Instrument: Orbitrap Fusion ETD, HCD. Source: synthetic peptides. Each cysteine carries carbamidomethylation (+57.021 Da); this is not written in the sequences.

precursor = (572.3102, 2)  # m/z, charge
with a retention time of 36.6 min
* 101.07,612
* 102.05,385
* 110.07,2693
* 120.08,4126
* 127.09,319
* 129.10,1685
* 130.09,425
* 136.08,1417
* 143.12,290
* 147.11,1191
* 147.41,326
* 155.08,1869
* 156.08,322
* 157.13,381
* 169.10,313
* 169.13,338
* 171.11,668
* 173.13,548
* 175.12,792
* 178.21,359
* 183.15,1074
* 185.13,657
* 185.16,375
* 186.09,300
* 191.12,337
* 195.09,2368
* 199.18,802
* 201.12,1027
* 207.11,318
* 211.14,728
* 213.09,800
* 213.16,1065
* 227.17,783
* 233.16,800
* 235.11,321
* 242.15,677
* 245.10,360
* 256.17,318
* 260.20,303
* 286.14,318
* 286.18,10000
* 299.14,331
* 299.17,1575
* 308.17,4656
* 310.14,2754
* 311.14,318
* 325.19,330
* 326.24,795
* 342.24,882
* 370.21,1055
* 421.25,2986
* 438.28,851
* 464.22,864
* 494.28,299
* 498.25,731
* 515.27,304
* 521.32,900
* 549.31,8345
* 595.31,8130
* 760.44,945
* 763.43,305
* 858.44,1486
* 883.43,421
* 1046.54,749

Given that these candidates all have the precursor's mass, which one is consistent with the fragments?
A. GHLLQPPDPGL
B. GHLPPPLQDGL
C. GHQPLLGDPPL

A

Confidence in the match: 99%
Identified fragments: 286.18 is y3; 549.31 is b5; 595.31 is y6; 308.17 is b3; 421.25 is b4; 310.14 is int(PPD); 110.07 is immonium H; 195.09 is b2; 155.08 is int(PG); 858.44 is b8; 521.32 is a5; 464.22 is int(PPDPG); 199.18 is int(LL-28); 213.09 is int(PD); 227.17 is int(LL); 498.25 is y5; 242.15 is int(LQ); 171.11 is y2-18; 101.07 is immonium Q; 127.09 is int(PG-28); 311.14 is int(PPD) 13C